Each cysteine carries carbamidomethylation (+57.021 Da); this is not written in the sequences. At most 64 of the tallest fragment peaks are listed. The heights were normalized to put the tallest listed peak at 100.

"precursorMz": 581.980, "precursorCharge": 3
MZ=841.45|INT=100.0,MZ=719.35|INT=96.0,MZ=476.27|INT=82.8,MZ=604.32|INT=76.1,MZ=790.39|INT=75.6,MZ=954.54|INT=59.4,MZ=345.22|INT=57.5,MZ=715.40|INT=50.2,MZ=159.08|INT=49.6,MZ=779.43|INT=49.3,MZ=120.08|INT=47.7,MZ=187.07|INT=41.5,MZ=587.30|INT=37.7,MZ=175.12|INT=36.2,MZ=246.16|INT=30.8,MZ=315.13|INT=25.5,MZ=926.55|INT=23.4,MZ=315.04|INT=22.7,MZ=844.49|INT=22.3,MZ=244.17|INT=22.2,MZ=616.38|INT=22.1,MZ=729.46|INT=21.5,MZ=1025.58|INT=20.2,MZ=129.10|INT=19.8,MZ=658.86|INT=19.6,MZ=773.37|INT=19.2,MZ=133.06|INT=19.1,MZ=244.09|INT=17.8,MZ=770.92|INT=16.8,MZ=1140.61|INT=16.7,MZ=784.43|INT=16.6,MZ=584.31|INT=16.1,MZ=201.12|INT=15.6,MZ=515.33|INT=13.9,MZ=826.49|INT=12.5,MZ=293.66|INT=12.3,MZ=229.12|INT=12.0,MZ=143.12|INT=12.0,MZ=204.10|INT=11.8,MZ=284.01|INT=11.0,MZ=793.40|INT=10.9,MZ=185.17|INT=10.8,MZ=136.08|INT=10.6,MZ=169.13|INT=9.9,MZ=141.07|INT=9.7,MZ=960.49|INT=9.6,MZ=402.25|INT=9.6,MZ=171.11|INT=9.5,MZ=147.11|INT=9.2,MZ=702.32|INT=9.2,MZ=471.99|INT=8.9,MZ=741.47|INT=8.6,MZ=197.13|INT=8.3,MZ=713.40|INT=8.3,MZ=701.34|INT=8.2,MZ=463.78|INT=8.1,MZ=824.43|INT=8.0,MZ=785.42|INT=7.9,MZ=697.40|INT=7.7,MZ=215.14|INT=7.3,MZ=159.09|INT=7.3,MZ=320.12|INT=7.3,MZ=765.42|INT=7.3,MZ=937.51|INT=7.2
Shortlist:
#1 [Carbamyl]-RLDRLSGLADQMVAR - 0.99
Mods: carbamylation on the N-terminus
Formula: C71H126N26O23S
Theoretical neutral mass: 1742.9210 Da
Share of listed intensity explained: 50%
Bond coverage: 9 of 14
Precursor neutral mass: 1742.918 Da
Residues the ladder does not order: R1-D3, R4-S6, G7-L8
Assignments: y_6 719.35, y_4 476.27, y_5 604.32, y_7 790.39, y_3 345.22, AD-CO internal 159.08, AD internal 187.07, y_5-NH3 587.30, y_1 175.12, y_2 246.16, ADQ internal 315.13, b_9 1025.58, y_12 2+ 658.86, DQ internal 244.09, b_10 1140.61, LS internal 201.12, LD internal 229.12, GL-CO internal 143.12, y_9 960.49, GL internal 171.11, y_6-NH3 702.32, y_6-H2O 701.34, b_7-NH3 824.43, b_8-NH3 937.51

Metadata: The sample comes from Homo sapiens. The fragments were produced by HCD.